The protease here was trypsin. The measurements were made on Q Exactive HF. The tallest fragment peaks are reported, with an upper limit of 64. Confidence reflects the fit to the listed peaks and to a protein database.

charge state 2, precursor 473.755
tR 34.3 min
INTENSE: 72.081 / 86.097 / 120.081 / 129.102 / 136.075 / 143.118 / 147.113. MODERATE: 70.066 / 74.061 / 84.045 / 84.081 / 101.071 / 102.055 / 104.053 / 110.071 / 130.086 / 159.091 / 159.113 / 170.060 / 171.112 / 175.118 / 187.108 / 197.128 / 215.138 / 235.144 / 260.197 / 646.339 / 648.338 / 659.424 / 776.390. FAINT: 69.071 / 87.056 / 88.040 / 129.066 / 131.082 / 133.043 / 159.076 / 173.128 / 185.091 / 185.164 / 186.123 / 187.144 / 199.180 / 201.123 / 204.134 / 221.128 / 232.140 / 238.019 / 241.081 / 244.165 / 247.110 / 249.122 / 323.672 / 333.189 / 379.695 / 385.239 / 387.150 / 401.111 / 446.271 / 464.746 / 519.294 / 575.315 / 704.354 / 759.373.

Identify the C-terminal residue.
It is lysine (K).

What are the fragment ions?
* 72.081 = imm(V)
* 84.045 = imm(E-18)
* 84.081 = imm(K-17)
* 86.097 = imm(L/I)
* 101.071 = imm(Q)
* 102.055 = imm(E)
* 129.102 = y_1-18
* 130.086 = y_1-17
* 133.043 = imm(C(cam))
* 143.118 = a_2
* 147.113 = y_1
* 171.112 = b_2
* 260.197 = y_2
* 379.695 = y_6-18(2+)
* 464.746 = precursor-18(2+)
* 519.294 = y_4
* 648.338 = y_5
* 759.373 = y_6-17
* 776.390 = y_6

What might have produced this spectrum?
GLQEC[Carbamidomethyl]VLK (confident)